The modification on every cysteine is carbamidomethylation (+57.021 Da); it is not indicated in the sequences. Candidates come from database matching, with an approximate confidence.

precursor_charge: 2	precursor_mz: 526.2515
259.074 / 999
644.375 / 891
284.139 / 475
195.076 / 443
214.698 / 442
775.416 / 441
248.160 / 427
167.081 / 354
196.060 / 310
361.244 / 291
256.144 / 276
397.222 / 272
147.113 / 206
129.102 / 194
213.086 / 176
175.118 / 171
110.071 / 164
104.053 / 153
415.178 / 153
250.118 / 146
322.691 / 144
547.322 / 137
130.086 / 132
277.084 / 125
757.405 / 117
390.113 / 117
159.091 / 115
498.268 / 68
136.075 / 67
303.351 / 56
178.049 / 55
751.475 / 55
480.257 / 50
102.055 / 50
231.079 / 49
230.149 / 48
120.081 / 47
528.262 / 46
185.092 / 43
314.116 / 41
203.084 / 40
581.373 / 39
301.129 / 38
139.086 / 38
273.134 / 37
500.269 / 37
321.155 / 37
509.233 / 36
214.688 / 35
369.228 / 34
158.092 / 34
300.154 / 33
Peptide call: EM(+15.99)MPWITK
Assignment confidence: 99%
Calculated monoisotopic mass: 1050.4878 Da
Source protein: Ketol-acid reductoisomerase (NADP(+)) (ilvC, B9LA88)
Location: 323-330
Measured neutral mass: 1050.488 Da
Stretches of unproven order: E1-M2
Fragment assignments:
* 102.055 = a1
* 104.053 = M immonium
* 129.102 = y1-18
* 130.086 = y1-17
* 147.113 = y1
* 159.091 = W immonium
* 213.086 = b2-64
* 230.149 = y2-18
* 248.160 = y2
* 256.144 = internal PW-28
* 259.074 = b2-18
* 277.084 = b2
* 284.139 = internal PW
* 322.691 = y5(2+)
* 361.244 = y3
* 390.113 = b3-18
* 397.222 = internal PWI
* 415.178 = internal MPW
* 498.268 = internal PWIT
* 528.262 = internal MPWI
* 547.322 = y4
* 644.375 = y5
* 757.405 = y6-18
* 775.416 = y6

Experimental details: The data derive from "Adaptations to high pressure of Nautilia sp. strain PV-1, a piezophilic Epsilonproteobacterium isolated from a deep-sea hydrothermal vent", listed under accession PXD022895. Sample organism: Nautilia sp. PV-1. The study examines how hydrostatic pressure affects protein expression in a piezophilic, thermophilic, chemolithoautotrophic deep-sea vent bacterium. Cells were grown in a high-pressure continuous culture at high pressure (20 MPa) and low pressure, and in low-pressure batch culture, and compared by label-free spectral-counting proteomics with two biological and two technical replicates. Recorded for this sample: strain: PV-1; material: cells; genome: NZ_CP026530. Cleavage enzyme: trypsin. Measurements were performed with Q Exactive HF as the instrument.